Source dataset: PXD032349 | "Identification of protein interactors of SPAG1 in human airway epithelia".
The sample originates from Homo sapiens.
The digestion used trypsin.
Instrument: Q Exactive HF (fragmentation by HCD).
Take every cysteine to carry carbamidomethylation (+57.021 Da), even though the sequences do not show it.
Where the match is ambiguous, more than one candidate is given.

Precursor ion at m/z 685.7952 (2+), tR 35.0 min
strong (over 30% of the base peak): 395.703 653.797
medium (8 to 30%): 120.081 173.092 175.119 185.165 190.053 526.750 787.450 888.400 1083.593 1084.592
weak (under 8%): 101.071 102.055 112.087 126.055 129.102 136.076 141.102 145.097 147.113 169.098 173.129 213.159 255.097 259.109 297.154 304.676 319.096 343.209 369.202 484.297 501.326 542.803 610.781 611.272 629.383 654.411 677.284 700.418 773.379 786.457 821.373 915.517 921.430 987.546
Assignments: 175.119 = y1, 501.326 = y4, 395.703 = y6++, 526.750 = y8++, 190.053 = b1, 319.096 = b2, 484.297 = y4-NH3, 773.379 = y6-NH3, 888.400 = y7-NH3, 255.097 = b2-CH4SO, 653.797 = p-CH4SO++, 677.284 = p-NH3++, 102.055 = imm E, 112.087 = imm R-NH3, 120.081 = imm F
Suggested sequence: [Acetyl]-M[Oxidation]EFDCEGLRR
Match confidence: very strong
Modifications: acetylation on the N-terminus and oxidation on M1; Chemical formula: C55H87N17O20S2; Precursor mass error: +0.3 ppm; Matched intensity: 60%; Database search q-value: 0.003; Organism: Homo sapiens; Order not fixed by the main ion series: F3-D4, C5-E6, G7-R9